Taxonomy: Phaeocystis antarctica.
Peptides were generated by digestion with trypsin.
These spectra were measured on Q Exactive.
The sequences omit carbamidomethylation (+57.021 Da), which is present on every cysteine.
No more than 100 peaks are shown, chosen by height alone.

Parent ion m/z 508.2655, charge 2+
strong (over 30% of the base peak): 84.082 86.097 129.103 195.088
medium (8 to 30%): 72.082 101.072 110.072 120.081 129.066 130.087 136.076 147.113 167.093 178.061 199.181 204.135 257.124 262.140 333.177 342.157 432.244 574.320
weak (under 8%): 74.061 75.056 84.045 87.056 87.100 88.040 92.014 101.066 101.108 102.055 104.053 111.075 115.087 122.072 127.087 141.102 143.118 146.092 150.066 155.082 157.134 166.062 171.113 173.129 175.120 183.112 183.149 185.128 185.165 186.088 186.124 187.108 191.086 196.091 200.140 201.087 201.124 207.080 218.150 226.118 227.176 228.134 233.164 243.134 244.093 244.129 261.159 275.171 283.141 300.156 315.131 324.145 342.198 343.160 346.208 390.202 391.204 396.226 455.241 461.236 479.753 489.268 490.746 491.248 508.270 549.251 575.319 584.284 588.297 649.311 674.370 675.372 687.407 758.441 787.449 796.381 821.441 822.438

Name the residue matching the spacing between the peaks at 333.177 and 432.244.
The distance between the peaks is 99.067, which fits the residue mass of valine (V), 99.068.

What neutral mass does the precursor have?
It comes to 1014.516 Da, via (m/z − 1.00728) × 2.

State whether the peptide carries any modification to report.
Modifications to report: none.

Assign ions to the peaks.
147.113 y1 +K, 262.140 y2 +D, 333.177 y3 +A, 432.244 y4 +V, 674.370 y6 +LE, 821.441 y7 +F, 479.753 y8 2+ +H, 195.088 b2 +GH, 342.157 b3 +F, 455.241 b4 +L, 584.284 b5 +E, 129.103 y1-H2O, 130.087 y1-NH3, 244.129 y2-H2O, 324.145 b3-H2O, 167.093 a2, 143.118 internal VA-CO, 171.113 internal VA, 233.164 internal FL-CO, 243.134 internal LE, 261.159 internal FL, 300.156 internal EVA, 390.202 internal FLE, 489.268 internal FLEV, 72.082 immonium V, 84.045 immonium E-H2O, 84.082 immonium K-NH3, 86.097 immonium L/I, 88.040 immonium D, 101.108 immonium K, 102.055 immonium E, 110.072 immonium H, 120.081 immonium F, 87.100 immonium L/I M+1, 111.075 immonium H M+1, 196.091 b2 M+1, 343.160 b3 M+1, 391.204 internal FLE M+1, 675.372 y6 M+1, 822.438 y7 M+1

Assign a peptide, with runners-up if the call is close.
GHFLEVADK - near certain, 99%

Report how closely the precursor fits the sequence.
The deviation from the calculated m/z of 508.2640 is +3.0 ppm.

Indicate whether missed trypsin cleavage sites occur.
No, none.